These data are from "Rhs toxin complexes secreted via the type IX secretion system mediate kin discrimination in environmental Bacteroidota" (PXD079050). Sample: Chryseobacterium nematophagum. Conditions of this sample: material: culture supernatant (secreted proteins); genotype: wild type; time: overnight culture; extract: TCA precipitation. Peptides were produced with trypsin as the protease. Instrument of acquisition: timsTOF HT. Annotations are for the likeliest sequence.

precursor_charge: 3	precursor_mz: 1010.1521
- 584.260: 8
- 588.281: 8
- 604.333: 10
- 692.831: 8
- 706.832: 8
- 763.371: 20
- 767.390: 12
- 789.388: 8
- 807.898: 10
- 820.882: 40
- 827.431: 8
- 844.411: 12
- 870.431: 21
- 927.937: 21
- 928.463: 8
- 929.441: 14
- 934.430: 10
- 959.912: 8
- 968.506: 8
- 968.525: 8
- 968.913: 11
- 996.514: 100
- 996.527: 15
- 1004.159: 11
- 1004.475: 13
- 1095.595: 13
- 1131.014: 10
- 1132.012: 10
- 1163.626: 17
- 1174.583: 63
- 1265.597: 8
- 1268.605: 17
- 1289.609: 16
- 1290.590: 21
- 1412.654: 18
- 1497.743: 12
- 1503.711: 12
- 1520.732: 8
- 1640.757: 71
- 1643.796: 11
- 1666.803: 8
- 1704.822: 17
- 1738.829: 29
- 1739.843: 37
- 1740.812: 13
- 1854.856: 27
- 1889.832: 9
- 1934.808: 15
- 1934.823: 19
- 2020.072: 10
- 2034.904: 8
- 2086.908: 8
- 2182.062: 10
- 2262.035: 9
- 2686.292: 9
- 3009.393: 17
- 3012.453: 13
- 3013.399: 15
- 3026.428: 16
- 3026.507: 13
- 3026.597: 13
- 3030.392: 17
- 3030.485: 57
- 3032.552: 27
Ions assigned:
  604.333 y(5)
  767.390 y(6) +Y
  1174.583 y(9) +PFY
  1289.609 y(10) +D
  1503.711 y(12) +N[Deamidated]V
  934.430 b(9)
  1265.597 b(12) +PAY
  1412.654 b(13) +F
  706.832 b(13)^2
  763.371 b(14)^2 +L
  1640.757 b(15) +N[Deamidated]
  820.882 b(15)^2
  1739.843 b(16) +V
  870.431 b(16)^2
  1854.856 b(17) +D
  927.937 b(17)^2
  2262.035 b(20) +PFY
  1004.159 p-18^3
  1004.475 p-17^3
Top hit: AANSFAEDKPAYFLN[Deamidated]VDPFYYIQTDK
How sure: probable, 90%
Mods: deamidation on N15 | Chemical formula: C142H198N30O44 | Monoisotopic mass: 3027.4178 Da | Precursor mass error: +5.5 ppm | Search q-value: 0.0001 | Neutral mass: 3027.434 Da | Stretches of unproven order: A1-K9, P10-Y12, P18-Y20, I22-K26